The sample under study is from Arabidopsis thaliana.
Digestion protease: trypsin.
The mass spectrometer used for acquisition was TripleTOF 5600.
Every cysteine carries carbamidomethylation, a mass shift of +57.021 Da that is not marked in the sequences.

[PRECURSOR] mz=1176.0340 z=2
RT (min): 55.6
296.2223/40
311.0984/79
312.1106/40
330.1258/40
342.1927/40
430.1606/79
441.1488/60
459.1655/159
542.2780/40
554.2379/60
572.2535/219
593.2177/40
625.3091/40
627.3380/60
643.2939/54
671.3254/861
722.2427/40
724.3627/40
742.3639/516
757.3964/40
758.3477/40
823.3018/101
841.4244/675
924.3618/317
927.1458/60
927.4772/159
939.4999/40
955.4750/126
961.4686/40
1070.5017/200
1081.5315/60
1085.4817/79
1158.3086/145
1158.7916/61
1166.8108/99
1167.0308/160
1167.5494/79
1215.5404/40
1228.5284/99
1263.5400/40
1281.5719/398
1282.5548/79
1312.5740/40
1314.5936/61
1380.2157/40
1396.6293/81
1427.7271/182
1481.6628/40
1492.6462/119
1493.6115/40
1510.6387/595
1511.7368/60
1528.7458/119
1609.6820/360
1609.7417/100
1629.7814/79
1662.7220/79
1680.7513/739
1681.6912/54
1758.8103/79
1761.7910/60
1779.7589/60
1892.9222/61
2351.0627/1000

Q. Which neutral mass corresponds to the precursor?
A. 2350.053 Da, which is the difference m/z − 1.00728 multiplied by 2.

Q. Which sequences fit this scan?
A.
1) DDVELVAVNDPFITTEYM(+15.99)TY, probability 0.99

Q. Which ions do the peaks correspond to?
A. precursor = 2351.0627, b6 = 671.3254, y14 = 1680.7513, b8 = 841.4244, y12 = 1510.6387, b7 = 742.3639, y10 = 1281.5719, y13 = 1609.6820, y7 = 924.3618, b5 = 572.2535, b10 = 1070.5017, b13 = 1427.7271, precursor-H2O++ = 1167.0308, a9 = 927.4772, b4 = 459.1655, b9 = 955.4750, y12-H2O = 1492.6462, b14 = 1528.7458, y6 = 823.3018, y3 = 430.1606, b11 = 1167.5494, b15 = 1629.7814, y14-H2O = 1662.7220, b16 = 1758.8103, y16 = 1892.9222, b14-NH3 = 1511.7368, b5-H2O = 554.2379, y15-H2O = 1761.7910, b3 = 330.1258, y4 = 593.2177, b7-H2O = 724.3627, y10-H2O = 1263.5400, y12-NH3 = 1493.6115

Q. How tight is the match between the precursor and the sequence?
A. The calculated m/z comes out at 1176.0354, for an error of -1.2 ppm.

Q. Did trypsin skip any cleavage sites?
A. Missed sites: 0.